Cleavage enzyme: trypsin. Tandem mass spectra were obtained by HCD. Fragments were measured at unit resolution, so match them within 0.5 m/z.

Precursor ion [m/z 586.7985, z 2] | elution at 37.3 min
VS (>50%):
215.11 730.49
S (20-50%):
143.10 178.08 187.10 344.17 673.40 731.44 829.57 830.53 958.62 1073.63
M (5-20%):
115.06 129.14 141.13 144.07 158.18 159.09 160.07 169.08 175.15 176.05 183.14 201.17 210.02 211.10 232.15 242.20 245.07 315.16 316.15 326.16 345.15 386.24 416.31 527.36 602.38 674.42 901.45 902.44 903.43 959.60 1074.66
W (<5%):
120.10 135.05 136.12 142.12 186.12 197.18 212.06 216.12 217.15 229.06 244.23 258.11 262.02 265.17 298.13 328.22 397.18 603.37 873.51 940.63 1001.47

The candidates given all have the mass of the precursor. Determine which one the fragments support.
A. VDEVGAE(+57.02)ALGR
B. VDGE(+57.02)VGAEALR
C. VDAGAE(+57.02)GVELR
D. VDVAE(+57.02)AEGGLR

Answer: A (VDEVGAE(+57.02)ALGR). The counts of b and y ions that match are 12 for A, 5 for B, 5 for C and 6 for D.

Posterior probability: 90%
Fragment matches:
730.49: y7+
215.11: b2+
344.17: b3+
829.57: y8+
731.44: y7+ 13C
1073.63: y10+
187.10: a2+
830.53: y8+ 13C
958.62: y9+
673.40: y6+
602.38: y5+
416.31: y4+
1074.66: y10+ 13C
232.15: y2+
175.15: y1+
959.60: y9+ 13C
674.42: y6+ 13C
326.16: b3-H2O+
158.18: y1-NH3+
197.18: b2-H2O+
603.37: y5+ 13C